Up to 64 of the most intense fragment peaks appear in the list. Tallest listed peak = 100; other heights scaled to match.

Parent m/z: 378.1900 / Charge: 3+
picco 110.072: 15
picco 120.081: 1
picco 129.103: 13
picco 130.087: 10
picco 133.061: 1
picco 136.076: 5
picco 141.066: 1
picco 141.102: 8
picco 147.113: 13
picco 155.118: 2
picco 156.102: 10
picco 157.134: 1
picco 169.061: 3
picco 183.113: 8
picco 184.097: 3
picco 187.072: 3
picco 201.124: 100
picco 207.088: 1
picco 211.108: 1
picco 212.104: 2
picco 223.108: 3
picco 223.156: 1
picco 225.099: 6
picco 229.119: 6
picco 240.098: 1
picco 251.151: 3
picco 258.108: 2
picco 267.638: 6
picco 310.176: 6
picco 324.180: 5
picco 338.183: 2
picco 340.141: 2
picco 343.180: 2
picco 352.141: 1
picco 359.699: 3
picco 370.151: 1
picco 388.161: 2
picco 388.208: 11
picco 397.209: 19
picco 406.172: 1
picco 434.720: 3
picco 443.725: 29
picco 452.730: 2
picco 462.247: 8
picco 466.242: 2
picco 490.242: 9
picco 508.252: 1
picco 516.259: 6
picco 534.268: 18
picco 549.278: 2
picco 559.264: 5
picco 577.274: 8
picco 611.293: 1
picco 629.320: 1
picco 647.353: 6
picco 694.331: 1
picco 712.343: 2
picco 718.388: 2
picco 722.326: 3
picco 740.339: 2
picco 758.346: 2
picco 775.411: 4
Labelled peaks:
- immonium H, 110.072
- y_1-H2O, 129.103
- y_1-NH3, 130.087
- immonium Y, 136.076
- y_1, 147.113
- internal Q[Deamidated]G, 187.072
- a_2, 201.124
- internal HS-H2O, 207.088
- b_2-H2O, 211.108
- internal LH-CO, 223.156
- internal HS, 225.099
- b_2, 229.119
- internal LH, 251.151
- internal Q[Deamidated]GA, 258.108
- y_4²⁺, 267.638
- y_2, 310.176
- y_5²⁺, 324.180
- internal LHS, 338.183
- y_6²⁺, 359.699
- internal HSY-H2O, 370.151
- internal HSY, 388.161
- y_7²⁺, 388.208
- y_3, 397.209
- y_8-H2O²⁺, 443.725
- y_8²⁺, 452.730
- y_4-H2O, 516.259
- y_4, 534.268
- y_5, 647.353
- y_6, 718.388
- y_7, 775.411
Assignment: DIQ[Deamidated]GALHSYK
Reliability: 85%
Competing matches: other 15%
Modified residues: deamidation on Q3; Molecular formula: C50H77N13O17; Calculated monoisotopic mass: 1131.5560 Da; Precursor mass error: -6.9 ppm; Intensity explained: 75%; Protein's organism: Homo sapiens; Residues the ladder does not order: D1-I2

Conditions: The sample was sourced from Homo sapiens. Enzymatic digestion was performed using trypsin. Fragmentation technique: HCD.